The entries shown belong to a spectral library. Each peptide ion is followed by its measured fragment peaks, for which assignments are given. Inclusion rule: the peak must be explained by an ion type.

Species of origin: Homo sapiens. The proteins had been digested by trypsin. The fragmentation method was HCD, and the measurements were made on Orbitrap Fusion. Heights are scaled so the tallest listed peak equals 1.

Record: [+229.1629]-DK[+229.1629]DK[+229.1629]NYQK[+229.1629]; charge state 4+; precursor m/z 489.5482
230.170: 1.000 "intact tag"
317.201: 0.111 "a1"
345.197: 0.311 "b1"
351.731: 0.118 "b2 2+"
376.275: 0.544 "y1"
409.244: 0.944 "b3 2+"
430.265: 0.173 "b5 3+"
484.622: 0.526 "b6 3+"
485.043: 0.126 "precursor-H2O 4+"
485.295: 0.689 "precursor-NH3 4+"
485.543: 0.646 "precursor-NH3 4+ isotope"
504.336: 0.279 "y2"
527.305: 0.234 "b7 3+"
537.666: 0.153 "y7 3+"
569.852: 0.731 "y5 2+"
644.898: 0.122 "b5 2+"
667.397: 0.179 "y3"
781.443: 0.100 "y4"
Certainty: very strong

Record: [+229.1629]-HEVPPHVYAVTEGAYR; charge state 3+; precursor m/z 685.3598
110.071: 0.277 "imm(H)"
136.076: 0.109 "imm(Y)"
175.119: 0.266 "y1"
230.170: 0.372 "intact tag"
298.173: 0.179 "b3 2+"
346.700: 0.481 "b4 2+"
463.756: 0.448 "b6 2+"
466.241: 0.107 "y4"
496.272: 0.182 "b2"
513.290: 0.189 "b7 2+"
594.824: 0.105 "b8 2+"
595.340: 1.000 "b3"
696.332: 0.220 "y6"
730.371: 0.093 "y13 2+"
795.400: 0.207 "y7"
866.437: 0.316 "y8"
1029.500: 0.768 "y9"
1128.567: 0.354 "y10"
1265.631: 0.100 "y11"
Certainty: very strong

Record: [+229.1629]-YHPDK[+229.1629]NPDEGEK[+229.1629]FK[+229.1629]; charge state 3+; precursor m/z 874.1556
230.170: 0.887 "intact tag"
365.238: 0.155 "a1"
376.275: 0.275 "y1"
393.233: 0.497 "b1"
440.806: 0.126 "y3 2+"
502.297: 0.223 "a2"
523.344: 0.132 "y2"
530.292: 0.681 "b2"
533.836: 0.194 "y5 2+"
598.359: 0.481 "y6 2+"
607.341: 0.129 "b6 2+"
684.391: 0.103 "int. PDK[+229.1629]N"
697.729: 0.105 "y12 3+"
704.398: 0.169 "y8 2+"
713.382: 0.519 "b8 2+"
742.373: 0.494 "b4"
868.153: 0.133 "precursor-H2O 3+"
868.485: 0.332 "precursor-NH3 3+"
880.600: 0.088 "y3"
896.463: 0.090 "int. PDK[+229.1629]NPD"
940.048: 0.696 "y10 2+"
997.565: 0.091 "y11 2+"
1046.090: 1.000 "y12 2+"
1066.666: 0.121 "y5"
1114.619: 0.366 "y13 2+"
1195.708: 0.402 "y6"
1213.675: 0.096 "b6"
1214.668: 0.136 "b6 isotope"
1407.781: 0.361 "y8"
1425.748: 0.333 "b8"
Certainty: very strong

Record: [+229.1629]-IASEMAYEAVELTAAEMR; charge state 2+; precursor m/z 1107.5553
136.076: 0.067 "imm(Y)"
158.092: 0.053 "y1-NH3"
175.119: 0.320 "y1"
230.170: 1.000 "intact tag"
289.133: 0.092 "y2-NH3"
293.113: 0.048 "int. YE"
306.159: 0.568 "y2"
315.259: 0.583 "a1"
343.254: 0.860 "b1"
364.150: 0.049 "int. AYE"
386.296: 0.074 "a2"
414.291: 0.565 "b2"
435.202: 0.045 "y3"
473.329: 0.064 "a3"
501.324: 0.301 "b3"
506.239: 0.091 "y4"
577.277: 0.130 "y5"
602.372: 0.195 "a4"
612.356: 0.066 "b4-H2O"
630.366: 0.738 "b4"
678.324: 0.145 "y6"
733.413: 0.095 "a5"
761.407: 0.565 "b5"
791.409: 0.374 "y7"
804.449: 0.054 "a6"
832.445: 0.682 "b6"
920.452: 0.210 "y8"
967.515: 0.060 "a7"
995.508: 0.326 "b7"
1019.520: 0.167 "y9"
1090.558: 0.412 "y10"
1096.556: 0.053 "a8"
1098.550: 0.256 "precursor-H2O 2+"
1124.550: 0.422 "b8"
1195.587: 0.347 "b9"
1219.599: 0.262 "y11"
1294.656: 0.227 "b10"
1382.663: 0.360 "y12"
1423.698: 0.171 "b11"
1453.702: 0.351 "y13"
1536.786: 0.068 "b12"
1584.742: 0.303 "y14"
1637.828: 0.039 "b13"
1713.785: 0.108 "y15"
1800.817: 0.275 "y16"
1871.854: 0.448 "y17"
1908.960: 0.043 "b16"
Certainty: very strong